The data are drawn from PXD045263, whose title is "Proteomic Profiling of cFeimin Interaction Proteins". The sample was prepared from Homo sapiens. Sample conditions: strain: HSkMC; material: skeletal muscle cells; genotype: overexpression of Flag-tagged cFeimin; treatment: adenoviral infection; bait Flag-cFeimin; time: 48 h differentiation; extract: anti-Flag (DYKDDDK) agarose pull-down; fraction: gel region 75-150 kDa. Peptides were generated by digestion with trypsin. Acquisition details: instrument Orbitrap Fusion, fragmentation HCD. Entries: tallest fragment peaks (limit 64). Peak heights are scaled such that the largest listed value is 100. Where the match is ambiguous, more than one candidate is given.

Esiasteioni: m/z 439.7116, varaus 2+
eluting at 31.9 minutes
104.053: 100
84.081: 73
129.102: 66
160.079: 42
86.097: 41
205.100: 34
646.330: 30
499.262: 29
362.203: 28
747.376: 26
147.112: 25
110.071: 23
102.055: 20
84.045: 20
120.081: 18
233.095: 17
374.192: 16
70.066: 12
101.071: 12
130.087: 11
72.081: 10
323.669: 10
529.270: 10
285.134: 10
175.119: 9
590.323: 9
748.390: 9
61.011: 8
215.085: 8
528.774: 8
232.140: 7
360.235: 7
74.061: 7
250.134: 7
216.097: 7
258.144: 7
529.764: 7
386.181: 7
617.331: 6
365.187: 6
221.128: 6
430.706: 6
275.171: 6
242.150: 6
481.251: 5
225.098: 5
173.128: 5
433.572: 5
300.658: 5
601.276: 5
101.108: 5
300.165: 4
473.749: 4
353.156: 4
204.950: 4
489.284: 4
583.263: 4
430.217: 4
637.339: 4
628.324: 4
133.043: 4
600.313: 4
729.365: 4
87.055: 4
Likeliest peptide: MTFHSQK
Assignment confidence: high
Chemical formula: C38H59N11O11S
Intensity explained: 70%
Bonds covered: 6 of 6
Protein's organism: Homo sapiens
Neutral mass: 877.409 Da
Residues the ladder does not order: none
Ions assigned: 74.061 (immonium T), 84.045 (immonium Q-NH3), 84.081 (immonium K-NH3), 101.071 (immonium Q), 101.108 (immonium K), 104.053 (immonium M), 110.071 (immonium H), 120.081 (immonium F), 129.102 (y1-H2O), 130.087 (y1-NH3), 147.112 (y1), 205.100 (a2), 215.085 (b2-H2O), 216.097 (int(SQ)), 225.098 (int(HS)), 233.095 (b2), 250.134 (y4(2+)), 258.144 (y2-NH3), 275.171 (y2), 285.134 (int(FH)), 323.669 (y5(2+)), 353.156 (int(HSQ)), 362.203 (y3), 365.187 (y6-H2O(2+)), 374.192 (y6(2+)), 386.181 (int(TFH)), 430.706 (prec-H2O(2+)), 481.251 (y4-H2O), 499.262 (y4), 628.324 (y5-H2O), 646.330 (y5), 729.365 (y6-H2O), 747.376 (y6)